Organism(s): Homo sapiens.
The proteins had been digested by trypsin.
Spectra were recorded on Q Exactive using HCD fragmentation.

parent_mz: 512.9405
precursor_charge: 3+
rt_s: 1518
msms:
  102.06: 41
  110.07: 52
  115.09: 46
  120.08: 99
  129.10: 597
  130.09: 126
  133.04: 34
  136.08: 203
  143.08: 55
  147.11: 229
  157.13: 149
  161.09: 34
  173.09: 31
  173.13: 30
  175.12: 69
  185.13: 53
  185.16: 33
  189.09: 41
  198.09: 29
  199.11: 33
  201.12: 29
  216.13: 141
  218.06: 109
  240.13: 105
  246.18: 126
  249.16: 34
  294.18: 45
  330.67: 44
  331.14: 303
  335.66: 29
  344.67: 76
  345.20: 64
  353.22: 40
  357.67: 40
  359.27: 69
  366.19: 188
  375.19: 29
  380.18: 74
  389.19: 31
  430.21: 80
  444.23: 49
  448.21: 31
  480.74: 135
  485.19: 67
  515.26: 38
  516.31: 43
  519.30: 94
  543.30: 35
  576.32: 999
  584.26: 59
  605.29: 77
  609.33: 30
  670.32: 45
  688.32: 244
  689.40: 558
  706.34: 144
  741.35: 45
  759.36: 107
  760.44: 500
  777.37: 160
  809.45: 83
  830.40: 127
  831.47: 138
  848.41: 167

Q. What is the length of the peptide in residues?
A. 16 amino acid residues.

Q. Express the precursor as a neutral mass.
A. Multiplying (m/z − 1.00728) by 3 gives a neutral mass of 1535.800 Da.

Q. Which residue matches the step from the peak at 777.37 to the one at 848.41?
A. Measured gap 71.04 versus residue mass 71.04: a match to alanine (A).

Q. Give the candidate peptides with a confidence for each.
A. SKSTSGGTAALGC(cam)LVK (99%)

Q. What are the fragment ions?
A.
  129.10 y1-18
  130.09 y1-17
  133.04 Imm-C(cam)
  143.08 b3-18^2
  147.11 y1
  157.13 int(AL-28)
  161.09 int(ST-28)
  173.09 int(TA)
  185.13 int(AL)
  189.09 int(ST)
  199.11 b2-17
  216.13 b2
  218.06 int(GC(cam))
  246.18 y2
  331.14 int(LGC(cam))
  344.67 b8-18^2
  345.20 y6^2
  359.27 y3
  380.18 b9-18^2
  389.19 b9^2
  430.21 int(GC(cam)LV)
  444.23 int(LGC(cam)L)
  519.30 y4
  576.32 y5
  605.29 b7
  688.32 b8-18
  689.40 y6
  706.34 b8
  759.36 b9-18
  760.44 y7
  777.37 b9
  830.40 b10-18
  831.47 y8
  848.41 b10